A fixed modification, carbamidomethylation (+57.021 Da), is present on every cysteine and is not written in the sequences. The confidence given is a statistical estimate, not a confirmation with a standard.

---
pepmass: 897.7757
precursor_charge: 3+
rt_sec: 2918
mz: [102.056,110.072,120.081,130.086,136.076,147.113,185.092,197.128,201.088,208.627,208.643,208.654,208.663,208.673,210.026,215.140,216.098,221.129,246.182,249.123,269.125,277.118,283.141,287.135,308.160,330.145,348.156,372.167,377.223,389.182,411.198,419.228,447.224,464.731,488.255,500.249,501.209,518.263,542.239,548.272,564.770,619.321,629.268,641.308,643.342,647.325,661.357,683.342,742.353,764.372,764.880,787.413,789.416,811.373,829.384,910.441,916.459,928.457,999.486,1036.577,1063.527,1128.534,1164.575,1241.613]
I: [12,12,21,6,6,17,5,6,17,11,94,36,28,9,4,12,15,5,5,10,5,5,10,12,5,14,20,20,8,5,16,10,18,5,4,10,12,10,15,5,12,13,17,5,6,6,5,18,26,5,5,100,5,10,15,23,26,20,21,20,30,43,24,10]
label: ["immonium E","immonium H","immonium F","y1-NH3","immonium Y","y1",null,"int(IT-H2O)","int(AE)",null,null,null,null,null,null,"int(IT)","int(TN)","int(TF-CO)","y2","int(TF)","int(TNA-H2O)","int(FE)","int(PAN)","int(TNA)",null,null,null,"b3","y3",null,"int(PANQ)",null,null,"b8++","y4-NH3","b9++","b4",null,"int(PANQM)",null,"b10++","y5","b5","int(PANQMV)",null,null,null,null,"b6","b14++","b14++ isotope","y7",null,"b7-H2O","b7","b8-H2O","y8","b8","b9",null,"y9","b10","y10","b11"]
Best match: AYHEQLSVAEITNATFEPANQMVK
How sure: high
Molecular formula: C118H183N31O39S; Mass error: +1.6 ppm; Explained intensity: 67%; Bonds covered: 17 of 23; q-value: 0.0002; Residues whose order the peaks leave open: A1-H3, T12-A14, P18-A19, N20-Q21

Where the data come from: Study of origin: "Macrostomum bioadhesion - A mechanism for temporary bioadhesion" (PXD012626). Material from Macrostomum lignano was analysed. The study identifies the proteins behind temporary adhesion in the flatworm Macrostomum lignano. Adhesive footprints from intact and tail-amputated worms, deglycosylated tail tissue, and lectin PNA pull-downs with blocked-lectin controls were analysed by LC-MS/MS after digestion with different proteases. The sample: strain: DV1; material: tail tissue; extract: deglycosylated. Digestion was done with trypsin. Instrument: Q Exactive, HCD.